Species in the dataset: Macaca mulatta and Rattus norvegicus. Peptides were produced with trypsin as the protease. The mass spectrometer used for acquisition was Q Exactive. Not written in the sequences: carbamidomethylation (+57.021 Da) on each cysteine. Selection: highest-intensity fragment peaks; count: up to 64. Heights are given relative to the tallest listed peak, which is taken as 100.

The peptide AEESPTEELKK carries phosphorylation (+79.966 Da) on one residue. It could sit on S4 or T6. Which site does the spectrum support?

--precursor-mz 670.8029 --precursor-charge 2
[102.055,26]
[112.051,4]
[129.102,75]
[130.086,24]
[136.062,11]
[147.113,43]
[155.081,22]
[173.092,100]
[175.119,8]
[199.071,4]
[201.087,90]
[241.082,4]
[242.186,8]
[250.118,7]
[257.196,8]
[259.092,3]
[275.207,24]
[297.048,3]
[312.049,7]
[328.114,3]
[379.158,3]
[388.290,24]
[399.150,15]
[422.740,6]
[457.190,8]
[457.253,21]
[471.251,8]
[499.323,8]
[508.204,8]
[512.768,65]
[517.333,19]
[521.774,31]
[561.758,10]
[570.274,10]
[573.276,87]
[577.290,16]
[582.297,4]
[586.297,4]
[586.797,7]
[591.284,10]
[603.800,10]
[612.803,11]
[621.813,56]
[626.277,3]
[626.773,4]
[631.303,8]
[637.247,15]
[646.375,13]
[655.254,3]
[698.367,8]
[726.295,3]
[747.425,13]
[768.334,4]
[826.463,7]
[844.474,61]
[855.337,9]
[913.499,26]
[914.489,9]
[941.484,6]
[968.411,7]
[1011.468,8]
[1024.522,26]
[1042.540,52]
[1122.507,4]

ion(s): y7 2+ at 422.740, y6 at 747.425 and y7 at 844.474 | fits: S4 | does not fit: T6. The modified residue is S4: AEES[Phospho]PTEELKK.

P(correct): 99%
Explained peaks: 102.06 is imm. E, 129.10 is y1-H2O, 130.09 is y1-NH3, 147.11 is y1, 173.09 is a2, 201.09 is b2, 241.08 is int. EE-H2O, 242.19 is int. LK, 257.20 is y2-H2O, 259.09 is int. EE, 275.21 is y2, 297.05 is int. ES[Phospho], 388.29 is y3, 399.15 is b4-H3PO4, 422.74 is y7 2+, 457.19 is int. PTEE, 457.25 is y8-H3PO4 2+, 499.32 is y4-H2O, 517.33 is y4, 521.77 is y9-H3PO4 2+, 561.76 is y9-H2O 2+, 570.27 is int. PTEEL, 586.30 is y10-H3PO4 2+, 621.81 is p-H3PO4 2+, 626.28 is y10-H2O 2+, 626.77 is y10-NH3 2+, 646.38 is y5, 698.37 is int. PTEELK, 726.30 is b7-H3PO4, 747.43 is y6, 826.46 is y7-H2O, 844.47 is y7, 855.34 is b8-H3PO4, 913.50 is y8-H3PO4, 968.41 is b9-H3PO4, 1011.47 is y8, 1042.54 is y9-H3PO4, 1122.51 is y9-H2O